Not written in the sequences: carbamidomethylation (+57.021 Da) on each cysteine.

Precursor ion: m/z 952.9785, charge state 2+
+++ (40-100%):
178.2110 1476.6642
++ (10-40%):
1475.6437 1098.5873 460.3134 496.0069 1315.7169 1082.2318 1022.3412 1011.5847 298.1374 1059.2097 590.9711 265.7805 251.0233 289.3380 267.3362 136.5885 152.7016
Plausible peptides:
1) LESFNTDSTTTFTSLLK 0.60
2) other 0.40
Observed mass: 1903.942 Da
Identified fragments:
460.3134 → y4
1011.5847 → y9
1098.5873 → y10

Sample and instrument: Species listed for the study: Spodoptera frugiperda and Trichoplusia ni. Recorded for this sample: strain: High Five; material: cells; extract: tryptic peptides, high pH reversed-phase prefractionated; method: MaxQuant Andromeda peak list, HCD FTMS. The digestion used trypsin. Peaks come from MaxQuant's processed lists, in which most multiply charged fragments are given as 1+.